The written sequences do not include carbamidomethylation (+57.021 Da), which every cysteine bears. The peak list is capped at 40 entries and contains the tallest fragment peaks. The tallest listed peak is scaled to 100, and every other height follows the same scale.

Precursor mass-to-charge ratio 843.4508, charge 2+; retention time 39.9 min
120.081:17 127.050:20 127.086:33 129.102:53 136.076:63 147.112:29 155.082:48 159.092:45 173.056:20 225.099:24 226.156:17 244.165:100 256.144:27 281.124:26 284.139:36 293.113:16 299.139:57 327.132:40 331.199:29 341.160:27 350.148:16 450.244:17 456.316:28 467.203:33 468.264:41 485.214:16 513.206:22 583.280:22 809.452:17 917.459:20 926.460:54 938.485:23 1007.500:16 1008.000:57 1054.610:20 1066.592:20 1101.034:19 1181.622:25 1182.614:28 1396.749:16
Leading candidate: SDTSQILEENIPVLK
Chance of being right: 60%
Measured neutral mass: 1684.887 Da
Peak assignments:
| m/z | ion |
|---|---|
| 147.11 | y1 |
| 456.32 | y4 |
| 1054.61 | y9 |
| 129.10 | y1-H2O |
Probably mixed in: GDGPWYYYETIDKELIDHSPK (3+, m/z 842.73): b2 173.06, y2 244.17, b4 327.13, y3 331.20, b5 513.21, y5 583.28, y7 809.45, y9 1066.59, y10 1181.62

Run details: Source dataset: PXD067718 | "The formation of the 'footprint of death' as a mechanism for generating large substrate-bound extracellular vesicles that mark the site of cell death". This sample is of Homo sapiens origin. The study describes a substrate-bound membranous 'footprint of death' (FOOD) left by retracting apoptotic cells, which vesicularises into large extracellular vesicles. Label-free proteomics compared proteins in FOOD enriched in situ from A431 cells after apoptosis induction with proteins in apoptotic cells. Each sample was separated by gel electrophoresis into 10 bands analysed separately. Conditions of this sample: strain: A431; treatment: BH3-mimetic cocktail (ABT-737 plus S63845); dose: 2.5 µM ABT-737, 0.5 µM S63845. Digestion of the proteins employed trypsin. Fragmentation was carried out by HCD, with Orbitrap Eclipse as the instrument.